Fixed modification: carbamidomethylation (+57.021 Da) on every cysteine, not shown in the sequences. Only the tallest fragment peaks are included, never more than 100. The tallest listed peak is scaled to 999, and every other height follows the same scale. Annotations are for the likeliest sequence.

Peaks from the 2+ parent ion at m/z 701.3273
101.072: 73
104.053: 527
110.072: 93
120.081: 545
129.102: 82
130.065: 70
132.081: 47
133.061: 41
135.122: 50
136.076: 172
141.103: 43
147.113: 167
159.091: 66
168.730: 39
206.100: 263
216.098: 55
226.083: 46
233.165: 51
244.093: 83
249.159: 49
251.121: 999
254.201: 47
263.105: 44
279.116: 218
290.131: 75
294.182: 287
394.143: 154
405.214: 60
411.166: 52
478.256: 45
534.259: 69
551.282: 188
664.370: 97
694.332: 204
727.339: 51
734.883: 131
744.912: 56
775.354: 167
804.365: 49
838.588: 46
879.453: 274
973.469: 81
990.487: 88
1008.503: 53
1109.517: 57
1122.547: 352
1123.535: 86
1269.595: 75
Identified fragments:
immonium Q: 101.072
immonium M: 104.053
immonium F: 120.081
y1-H2O+: 129.102
y1+: 147.113
int. QS: 216.098
int. DQ: 244.093
a2+: 251.121
int. FD: 263.105
b2+: 279.116
y2+: 294.182
b3+: 394.143
y3-H2O+: 405.214
y4-NH3+: 534.259
y4+: 551.282
y5+: 664.370
y7+: 879.453
y8-NH3+: 990.487
y9+: 1122.547
y10+: 1269.595
Assignment: MFDQSQIQEFK selected as M+1
Estimated confidence: high, 85%
Runners-up: none of these, very low, 15%
Bond coverage: 8 of 10

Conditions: Taxon: Homo sapiens. Lysis, acetone precipitation, two-step trypsin digestion, high-pH fractionation into 8 fractions, nano-LC (3 h gradient, C18) on an Orbitrap mass spectrometer, MaxQuant SILAC quantification. Sample conditions: run type: fraction series; material: primary fibroblasts, quiescent; genotype: mixed 1:1: Atg5 knockout and wild type with vector; method: SILAC 13C6 Arg/Lys heavy (wild type) vs light (Atg5-/-), high-pH fractionation, Q Exactive; silac mix: heavy wild type plus vector, light Atg5-/-; fraction: fraction 6. For these spectra the fragmentation method was HCD.